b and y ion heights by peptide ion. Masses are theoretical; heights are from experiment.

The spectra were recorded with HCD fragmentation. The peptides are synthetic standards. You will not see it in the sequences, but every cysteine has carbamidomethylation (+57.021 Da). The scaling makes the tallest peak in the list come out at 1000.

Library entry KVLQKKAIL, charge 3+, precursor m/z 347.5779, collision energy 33
132.10 = 1000 (y1),
228.17 = 83 (b2),
245.19 = 56 (y2),
341.25 = 111 (b3),
398.77 = 83 (b7(2+)),
407.28 = 83 (y7(2+)),
444.32 = 111 (y4),
455.32 = 56 (b8(2+)),
456.82 = 28 (y8(2+)),
469.31 = 83 (b4),
572.41 = 111 (y5),
597.41 = 111 (b5),
700.47 = 83 (y6)

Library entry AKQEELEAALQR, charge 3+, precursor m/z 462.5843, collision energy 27
175.12 = 100 (y1),
200.14 = 60 (b2),
208.63 = 60 (y3(2+)),
244.15 = 70 (y4(2+)),
279.67 = 60 (y5(2+)),
293.65 = 40 (b5(2+)),
303.18 = 350 (y2),
328.20 = 30 (b3),
350.19 = 40 (b6(2+)),
414.71 = 70 (b7(2+)),
416.26 = 630 (y3),
450.23 = 50 (b8(2+)),
457.24 = 50 (b4),
487.30 = 720 (y4),
558.34 = 1000 (y5),
586.28 = 330 (b5),
657.85 = 20 (y11(2+)),
687.38 = 370 (y6),
699.37 = 230 (b6),
800.46 = 30 (y7),
828.41 = 160 (b7),
899.45 = 80 (b8),
970.48 = 50 (b9)

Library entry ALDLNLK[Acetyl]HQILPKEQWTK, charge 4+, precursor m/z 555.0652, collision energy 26
185.13 = 90 (b2),
300.16 = 30 (b3),
458.75 = 60 (y7(2+)),
515.29 = 20 (y8(2+)),
526.63 = 20 (y12(3+)),
564.33 = 40 (y13(3+)),
602.34 = 120 (y14(3+)),
640.04 = 170 (y15(3+)),
640.37 = 90 (b6),
678.38 = 1000 (y16(3+)),
704.39 = 60 (y11(2+)),
716.07 = 120 (y17(3+)),
789.44 = 60 (y12(2+)),
845.99 = 40 (y13(2+)),
903.01 = 80 (y14(2+)),
916.49 = 90 (y7)

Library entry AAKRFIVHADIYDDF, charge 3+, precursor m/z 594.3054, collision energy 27
166.09 = 510 (y1),
281.11 = 160 (y2),
396.14 = 20 (y3),
462.28 = 40 (b8(2+)),
497.80 = 70 (b9(2+)),
555.31 = 440 (b10(2+)),
611.86 = 500 (b11(2+)),
687.43 = 20 (b6),
693.39 = 180 (b12(2+)),
750.90 = 510 (b13(2+)),
786.50 = 60 (b7),
808.41 = 1000 (b14(2+)),
923.56 = 30 (b8),
994.59 = 10 (b9)

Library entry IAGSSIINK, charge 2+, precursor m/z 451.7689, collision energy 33
147.11 = 370 (y1),
185.13 = 470 (b2),
242.15 = 100 (b3),
244.17 = 50 (y4(2+)),
261.16 = 620 (y2),
329.18 = 30 (b4),
374.24 = 460 (y3),
416.21 = 150 (b5),
487.32 = 80 (y4),
529.30 = 70 (b6),
574.36 = 140 (y5),
661.39 = 130 (y6),
718.41 = 940 (y7),
789.45 = 1000 (y8)

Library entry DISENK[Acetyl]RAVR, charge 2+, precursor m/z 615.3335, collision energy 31
175.12 = 200 (y1),
229.12 = 80 (b2),
274.19 = 20 (y2),
316.15 = 30 (b3),
336.22 = 10 (y5(2+)),
345.22 = 50 (y3),
393.24 = 150 (y6(2+)),
457.76 = 20 (y7(2+)),
501.28 = 70 (y8(2+)),
557.82 = 1000 (y9(2+)),
885.44 = 30 (b7),
956.48 = 30 (b8),
1001.55 = 20 (y8),
1055.55 = 100 (b9)